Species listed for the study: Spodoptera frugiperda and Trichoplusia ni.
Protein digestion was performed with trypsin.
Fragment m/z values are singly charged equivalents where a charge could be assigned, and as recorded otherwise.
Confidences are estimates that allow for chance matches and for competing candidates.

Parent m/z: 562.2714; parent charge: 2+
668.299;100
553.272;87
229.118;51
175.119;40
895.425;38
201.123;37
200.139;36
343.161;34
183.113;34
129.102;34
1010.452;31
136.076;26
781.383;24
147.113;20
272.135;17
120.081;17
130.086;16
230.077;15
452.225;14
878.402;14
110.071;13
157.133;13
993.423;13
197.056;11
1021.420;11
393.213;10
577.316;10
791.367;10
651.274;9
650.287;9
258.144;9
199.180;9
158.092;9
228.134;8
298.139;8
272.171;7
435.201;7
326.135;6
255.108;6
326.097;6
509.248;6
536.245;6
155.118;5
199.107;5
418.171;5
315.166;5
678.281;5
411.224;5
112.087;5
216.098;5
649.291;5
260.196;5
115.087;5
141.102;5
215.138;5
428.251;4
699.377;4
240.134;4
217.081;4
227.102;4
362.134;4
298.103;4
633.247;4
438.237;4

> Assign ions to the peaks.
R-NH3 immonium 112.087, Y immonium 136.076, y1-NH3 158.092, y1 175.119, NI-CO internal 200.139, a2 201.123, DT internal 217.081, NI internal 228.134, b2 229.118, DN internal 230.077, y2-NH3 272.135, a3 315.166, b3-NH3 326.135, b3 343.161, y3-NH3 435.201, b4-H2O 438.237, y3 452.225, y4-NH3 536.245, y4 553.272, y5-H2O 650.287, y5-NH3 651.274, y5 668.299, y6 781.383, y7-NH3 878.402, y7 895.425, y8-NH3 993.423, y8 1010.452

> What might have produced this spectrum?
LDNIDTYNR [99%]

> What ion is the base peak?
The peak at m/z 668.299 belongs to y5, i.e. the last 5 residues (DTYNR), charge 1+.

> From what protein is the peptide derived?
Centrosomal protein of 97 kDa (SFRICE_003188, A0A2H1VCT3, Spodoptera frugiperda), residues 66 to 74 (not unique: other genes encoding it, 1).

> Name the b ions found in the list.
b2 and b3.

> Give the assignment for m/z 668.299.
The ion observed at m/z 668.299 is y5. It represents the last 5 residues (DTYNR), charge 1+.